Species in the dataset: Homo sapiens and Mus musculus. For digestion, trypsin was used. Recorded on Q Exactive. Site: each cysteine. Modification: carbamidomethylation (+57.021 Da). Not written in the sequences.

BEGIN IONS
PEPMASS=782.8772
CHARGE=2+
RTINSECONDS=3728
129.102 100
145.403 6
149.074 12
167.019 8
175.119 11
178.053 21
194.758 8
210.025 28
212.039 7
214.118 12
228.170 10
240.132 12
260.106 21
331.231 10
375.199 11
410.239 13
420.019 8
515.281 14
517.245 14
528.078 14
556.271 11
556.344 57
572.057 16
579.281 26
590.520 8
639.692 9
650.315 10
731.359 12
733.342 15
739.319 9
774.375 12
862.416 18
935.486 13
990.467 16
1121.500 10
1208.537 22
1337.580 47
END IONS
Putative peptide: VKESMQMQVEAER
Estimated confidence: 0.99
Other contenders: none found
Monoisotopic mass: 1563.7385 Da
Intensity explained: 25%
Cleavages seen: 8 of 12
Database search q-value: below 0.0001
Residues the ladder does not order: M7-E10, A11-E12
Peak assignments: y11 at 1337.58; y10 at 1208.54; y7 at 862.42; y8 at 990.47; y12(2+) at 733.34; y3 at 375.20; y1 at 175.12; y9 at 1121.50; b2 at 228.17